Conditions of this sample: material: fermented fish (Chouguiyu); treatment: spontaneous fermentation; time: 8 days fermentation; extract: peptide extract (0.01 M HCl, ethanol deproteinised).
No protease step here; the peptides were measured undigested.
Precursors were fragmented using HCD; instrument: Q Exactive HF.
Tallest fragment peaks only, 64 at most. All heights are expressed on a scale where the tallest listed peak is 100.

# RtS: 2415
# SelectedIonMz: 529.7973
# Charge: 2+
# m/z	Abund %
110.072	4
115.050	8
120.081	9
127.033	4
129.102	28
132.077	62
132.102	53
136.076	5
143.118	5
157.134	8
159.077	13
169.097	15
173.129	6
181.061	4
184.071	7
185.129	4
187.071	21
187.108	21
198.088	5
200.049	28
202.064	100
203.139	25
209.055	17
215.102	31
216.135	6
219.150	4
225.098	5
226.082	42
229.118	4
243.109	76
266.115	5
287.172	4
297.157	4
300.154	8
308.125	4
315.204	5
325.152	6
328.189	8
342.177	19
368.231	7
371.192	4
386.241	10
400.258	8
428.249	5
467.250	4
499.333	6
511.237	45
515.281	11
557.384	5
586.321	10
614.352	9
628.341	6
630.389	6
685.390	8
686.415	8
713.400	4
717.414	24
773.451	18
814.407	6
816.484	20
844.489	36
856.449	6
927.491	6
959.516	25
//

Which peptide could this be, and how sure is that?
VDASERVGLL
Probability correct: 0.99
Competing matches: none

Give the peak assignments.
132.102 y(1), 187.108 a(2), 215.102 b(2), 557.384 y(5), 686.415 y(6), 773.451 y(7), 814.407 b(8), 844.489 y(8), 927.491 b(9), 959.516 y(9)

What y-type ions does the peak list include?
y1, y5, y6, y7, y8 and y9.

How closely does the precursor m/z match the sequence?
m/z calculated: 529.7957. Resulting error: +3.1 ppm.

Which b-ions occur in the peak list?
b2, b8 and b9.